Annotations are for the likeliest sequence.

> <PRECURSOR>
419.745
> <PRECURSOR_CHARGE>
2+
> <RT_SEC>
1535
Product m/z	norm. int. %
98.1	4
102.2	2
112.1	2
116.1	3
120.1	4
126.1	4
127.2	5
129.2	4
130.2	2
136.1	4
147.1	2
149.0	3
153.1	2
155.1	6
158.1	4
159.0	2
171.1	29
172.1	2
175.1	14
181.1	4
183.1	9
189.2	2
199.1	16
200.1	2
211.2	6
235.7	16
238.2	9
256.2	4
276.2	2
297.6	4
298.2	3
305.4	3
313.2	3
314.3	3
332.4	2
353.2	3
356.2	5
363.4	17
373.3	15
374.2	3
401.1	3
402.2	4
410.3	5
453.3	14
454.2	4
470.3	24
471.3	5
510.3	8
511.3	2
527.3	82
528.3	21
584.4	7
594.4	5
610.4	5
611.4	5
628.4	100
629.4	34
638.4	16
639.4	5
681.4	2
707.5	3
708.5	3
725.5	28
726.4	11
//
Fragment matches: 175.1 = y1 +R; 276.2 = y2 +T; 373.3 = y3 +P; 470.3 = y4 +P; 235.7 = y4^2; 527.3 = y5 +G; 628.4 = y6 +T; 725.5 = y7 +P; 363.4 = y7^2; 211.2 = b2 +IP; 158.1 = y1-17; 356.2 = y3-17; 453.3 = y4-17; 510.3 = y5-17; 610.4 = y6-18; 707.5 = y7-18; 183.1 = a2; 374.2 = y3 iso1; 454.2 = y4-17 iso1; 471.3 = y4 iso1; 511.3 = y5-17 iso1; 528.3 = y5 iso1; 629.4 = y6 iso1; 726.4 = y7 iso1
Proposed peptide: IPTGPPTR (0.99)
PTMs: none
Elemental formula: C37H63N11O11
Matched intensity: 69%
Backbone bonds with an ion: 7 of 7
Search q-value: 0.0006
Source protein: Uncharacterized protein (Tb09.160.1790, Q38FL2)
Order not shown by the fragments: none

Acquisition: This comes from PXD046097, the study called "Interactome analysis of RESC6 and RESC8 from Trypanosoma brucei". Material from Trypanosoma brucei was analysed. Enzyme: trypsin. The spectra come from Orbitrap Fusion Lumos, and fragmentation was by HCD. Low-resolution MS/MS; allow 0.5 m/z on fragment masses.